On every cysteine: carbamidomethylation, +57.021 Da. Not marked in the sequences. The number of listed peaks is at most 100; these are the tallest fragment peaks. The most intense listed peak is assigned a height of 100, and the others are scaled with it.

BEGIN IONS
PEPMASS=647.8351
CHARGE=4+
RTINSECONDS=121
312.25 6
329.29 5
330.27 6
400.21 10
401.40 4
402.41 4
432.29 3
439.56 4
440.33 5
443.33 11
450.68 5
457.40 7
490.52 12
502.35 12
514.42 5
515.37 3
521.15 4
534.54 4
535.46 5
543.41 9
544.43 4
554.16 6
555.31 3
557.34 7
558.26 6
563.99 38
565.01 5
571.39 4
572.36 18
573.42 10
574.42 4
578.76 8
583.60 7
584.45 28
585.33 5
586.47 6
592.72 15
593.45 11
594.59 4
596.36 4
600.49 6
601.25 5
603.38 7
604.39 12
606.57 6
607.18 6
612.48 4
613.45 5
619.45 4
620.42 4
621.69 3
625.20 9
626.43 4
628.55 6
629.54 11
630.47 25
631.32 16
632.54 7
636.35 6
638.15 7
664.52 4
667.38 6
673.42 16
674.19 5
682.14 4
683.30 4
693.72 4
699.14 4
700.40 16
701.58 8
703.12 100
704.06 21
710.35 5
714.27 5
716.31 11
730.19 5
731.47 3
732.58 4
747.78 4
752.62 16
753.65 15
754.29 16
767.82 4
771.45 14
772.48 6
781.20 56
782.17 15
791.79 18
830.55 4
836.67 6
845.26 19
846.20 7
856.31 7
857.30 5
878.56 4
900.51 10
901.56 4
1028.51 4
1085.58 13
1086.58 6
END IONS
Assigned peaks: 312.25 -> b3-18, 330.27 -> b3, 443.33 -> b4, 490.52 -> y9^2, 502.35 -> y13^3, 557.34 -> y5, 563.99 -> y15^3 or y10^2, 572.36 -> b5, 592.72 -> b11^2, 628.55 -> y6, 630.47 -> y17^3, 673.42 -> y18^3, 700.40 -> b6, 701.58 -> b6 iso1, 703.12 -> y12^2, 716.31 -> y19^3, 752.62 -> y13^2, 771.45 -> b7, 772.48 -> b7 iso1, 781.20 -> y14^2, 791.79 -> y21^3, 845.26 -> y15^2, 878.56 -> y8, 900.51 -> b8, 901.56 -> b8 iso1, 1028.51 -> b9, 1085.58 -> b10, 1086.58 -> b10 iso1
Call: DTLLEQAEQGVDYFTIHAGVLLR
Confidence in the match: 99%
Next best: none close
Modified residues: none
Molecular formula: C116H182N30O37
Theoretical neutral mass: 2587.3282 Da
Mass error: -6.5 ppm
Share of listed intensity explained: 50%
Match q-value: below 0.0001
Precursor neutral mass: 2587.311 Da
Order not shown by the fragments: D1-T2, D12-F14, I16-H17, G19-R23

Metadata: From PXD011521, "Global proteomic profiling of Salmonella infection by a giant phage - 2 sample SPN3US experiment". Protein digestion was performed with trypsin. Instrument of acquisition: LTQ Orbitrap Velos. Low-resolution MS/MS; allow 0.5 m/z on fragment masses.